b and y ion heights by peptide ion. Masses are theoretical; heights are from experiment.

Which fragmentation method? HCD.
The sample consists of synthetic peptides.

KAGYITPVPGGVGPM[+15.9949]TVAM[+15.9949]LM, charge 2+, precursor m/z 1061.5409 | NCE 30
263.142 12 y2
410.178 19 y3
420.224 5 b4
481.215 12 y4
533.308 27 b5
634.356 47 b6
721.379 9 b15(2+)
771.903 9 b16(2+)
821.437 9 b17(2+)
830.477 100 b8
856.956 22 b18(2+)
925.419 7 y8
927.530 3 b9
930.473 14 b19(2+)
982.441 11 y9
984.551 4 b10
987.015 6 b20(2+)
1041.573 6 b11
1140.641 29 b12
1197.663 12 b13
1292.605 29 y13
1488.726 3 y15

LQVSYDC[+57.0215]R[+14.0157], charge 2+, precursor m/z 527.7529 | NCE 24
242.150 69 b2
341.218 12 b3
349.165 11 y2
357.647 2 y5(2+)
407.182 2 y6(2+)
428.250 2 b4
464.192 6 y3
471.211 6 y7(2+)
627.255 10 y4
714.288 52 y5
813.356 100 y6
941.415 2 y7

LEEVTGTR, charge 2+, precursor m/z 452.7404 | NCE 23
175.119 1 y1
243.134 62 b2
276.167 1 y2
331.677 1 y6(2+)
333.188 12 y3
372.177 19 b3
396.198 2 y7(2+)
434.236 31 y4
471.245 6 b4
533.304 24 y5
572.293 2 b5
662.347 100 y6
791.389 21 y7